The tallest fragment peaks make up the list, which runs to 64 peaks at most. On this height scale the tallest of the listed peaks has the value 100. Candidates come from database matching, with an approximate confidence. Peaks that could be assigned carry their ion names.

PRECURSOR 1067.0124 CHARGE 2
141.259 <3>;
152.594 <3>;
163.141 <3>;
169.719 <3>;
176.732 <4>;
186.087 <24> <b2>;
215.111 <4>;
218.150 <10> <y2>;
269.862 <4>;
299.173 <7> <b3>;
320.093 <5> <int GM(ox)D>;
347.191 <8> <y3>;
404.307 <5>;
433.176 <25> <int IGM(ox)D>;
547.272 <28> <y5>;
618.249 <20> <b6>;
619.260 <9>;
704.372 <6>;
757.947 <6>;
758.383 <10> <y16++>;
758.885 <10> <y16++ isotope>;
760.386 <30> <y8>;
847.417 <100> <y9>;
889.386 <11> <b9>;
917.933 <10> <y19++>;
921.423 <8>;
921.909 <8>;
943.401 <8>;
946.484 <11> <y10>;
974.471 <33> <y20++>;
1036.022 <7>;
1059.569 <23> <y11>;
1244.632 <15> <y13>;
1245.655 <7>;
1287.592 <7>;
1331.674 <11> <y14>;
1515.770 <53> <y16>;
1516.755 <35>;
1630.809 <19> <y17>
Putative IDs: {"GQIGM(ox)DPSSGQLVSGGVAEEAK": 0.99}
Mods: oxidation on M5
Elemental formula: C87H145N25O35S
Monoisotopic mass: 2132.0056 Da
Error: +2.2 ppm
Matched intensity: 78%
Protein's organism: Homo sapiens
Residues whose order the peaks leave open: G1-Q2, G4-M5, P7-S8, G10-Q11, G15-V17, A18-E19, A21-K22

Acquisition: The biological material was derived from Homo sapiens. Fragment ions were generated by HCD.